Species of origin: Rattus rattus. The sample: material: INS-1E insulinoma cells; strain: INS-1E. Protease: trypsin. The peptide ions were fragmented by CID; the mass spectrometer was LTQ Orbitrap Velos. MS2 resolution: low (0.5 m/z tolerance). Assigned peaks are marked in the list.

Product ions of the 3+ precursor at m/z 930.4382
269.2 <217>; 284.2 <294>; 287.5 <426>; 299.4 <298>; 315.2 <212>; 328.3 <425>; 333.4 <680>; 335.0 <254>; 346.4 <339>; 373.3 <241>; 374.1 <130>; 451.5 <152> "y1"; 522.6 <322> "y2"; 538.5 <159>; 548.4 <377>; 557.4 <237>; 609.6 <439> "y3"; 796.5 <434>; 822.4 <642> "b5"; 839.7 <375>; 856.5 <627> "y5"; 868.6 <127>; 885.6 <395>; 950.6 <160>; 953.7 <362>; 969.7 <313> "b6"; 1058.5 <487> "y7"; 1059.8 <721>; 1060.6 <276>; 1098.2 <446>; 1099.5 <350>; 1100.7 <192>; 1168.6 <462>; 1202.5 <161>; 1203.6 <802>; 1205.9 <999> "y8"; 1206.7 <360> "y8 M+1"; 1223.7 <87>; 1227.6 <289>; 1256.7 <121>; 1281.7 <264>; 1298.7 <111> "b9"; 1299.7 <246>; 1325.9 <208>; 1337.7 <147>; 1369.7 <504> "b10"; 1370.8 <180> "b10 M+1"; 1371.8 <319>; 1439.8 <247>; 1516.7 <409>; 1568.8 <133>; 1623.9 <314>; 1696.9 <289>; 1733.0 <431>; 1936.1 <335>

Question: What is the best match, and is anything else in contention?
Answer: {"(+304.21)-SGEEDFESLASQFSDC(+57.02)SSAK(+304.21)": 0.99}

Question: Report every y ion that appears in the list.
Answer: y1, y2, y3, y5, y7 and y8.

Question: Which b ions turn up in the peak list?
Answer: b5, b6, b9 and b10.

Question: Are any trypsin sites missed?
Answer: No.

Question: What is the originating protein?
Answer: Peptidyl-prolyl cis-trans isomerase (Pin1, B0BNL2, Rattus norvegicus), residues 100 to 119.